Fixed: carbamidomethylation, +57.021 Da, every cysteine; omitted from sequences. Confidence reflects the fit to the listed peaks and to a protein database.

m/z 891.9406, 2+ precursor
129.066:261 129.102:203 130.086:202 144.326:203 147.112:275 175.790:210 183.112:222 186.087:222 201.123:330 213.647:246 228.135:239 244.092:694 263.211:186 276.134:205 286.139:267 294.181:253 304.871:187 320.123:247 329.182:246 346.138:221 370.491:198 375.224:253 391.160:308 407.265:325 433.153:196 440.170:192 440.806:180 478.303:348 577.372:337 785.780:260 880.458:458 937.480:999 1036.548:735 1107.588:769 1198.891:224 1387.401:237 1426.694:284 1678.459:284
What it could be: {"GADIGDFAVGGMDVALFK": "confident"}
Molecular formula: C80H123N19O25S
Theoretical neutral mass: 1781.8658 Da
Intensity explained: 62%
Backbone bonds with an ion: 12 of 17
Taxon: Sparus aurata
Neutral mass: 1781.867 Da
Order not shown by the fragments: G1-A2, G5-F7, G11-D13
Peak identities:
129.066 b2
129.102 y1-18
130.086 y1-17
147.112 y1
228.135 internal-AVG
244.092 b3
286.139 internal-DIG
294.181 y2
320.123 internal-GDF
391.160 internal-GDFA
407.265 y3
478.303 y4
577.372 y5
880.458 y8
937.480 y9
1036.548 y10
1107.588 y11
1426.694 y14

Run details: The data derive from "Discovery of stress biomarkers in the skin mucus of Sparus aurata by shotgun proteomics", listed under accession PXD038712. Species of origin: Sparus aurata. Conditions of this sample: material: skin mucus; treatment: hypoxia. Protein cleavage by trypsin. The mass spectrometer was Q Exactive.